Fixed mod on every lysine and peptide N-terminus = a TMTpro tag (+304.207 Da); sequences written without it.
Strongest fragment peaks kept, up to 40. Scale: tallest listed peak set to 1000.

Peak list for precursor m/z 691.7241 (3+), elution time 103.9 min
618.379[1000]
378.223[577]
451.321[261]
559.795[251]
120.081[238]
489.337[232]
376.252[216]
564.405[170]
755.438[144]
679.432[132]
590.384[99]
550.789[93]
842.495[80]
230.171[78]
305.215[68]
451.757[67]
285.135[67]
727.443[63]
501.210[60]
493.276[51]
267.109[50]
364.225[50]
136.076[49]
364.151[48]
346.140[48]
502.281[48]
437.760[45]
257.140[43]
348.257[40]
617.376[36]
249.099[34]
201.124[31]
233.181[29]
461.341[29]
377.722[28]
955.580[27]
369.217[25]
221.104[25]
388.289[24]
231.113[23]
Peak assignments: {"y1": 451.321, "y2": 564.405, "y3": 679.432, "y4": 842.495, "y5": 955.580, "b1": 376.252, "b2": 489.337, "b3": 618.379, "b4": 755.438, "b4++": 378.223, "b5++": 451.757, "b6++": 502.281, "b7++": 559.795, "b4-H2O++": 369.217, "b6-H2O++": 493.276, "b7-H2O++": 550.789, "a1": 348.257, "a2": 461.341, "a3": 590.384, "a4": 727.443, "int EH-H2O": 249.099, "int HF-CO": 257.140, "int EH": 267.109, "int HF": 285.135, "int FTD-H2O": 346.140, "int FTD": 364.151, "int HFTD": 501.210, "immonium F": 120.081, "immonium Y": 136.076, "intact tag": 305.215}
Suggested sequence: ALEHFTDLYDIK - 99%
Mods: only the fixed ones
Formula: C84[13C]14H151N17[15N]4O27
Calculated monoisotopic mass: 2072.1439 Da
Precursor mass error: +3.1 ppm
From protein: Clathrin heavy chain 1 (Cltc, P11442)
Neutral mass: 2072.150 Da
Residues whose order the peaks leave open: none

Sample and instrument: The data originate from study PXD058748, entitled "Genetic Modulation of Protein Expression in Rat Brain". Sample: Rattus norvegicus. Sample details: material: whole brain. Digestion of the proteins employed trypsin. MS/MS on Orbitrap Fusion, fragmentation by HCD.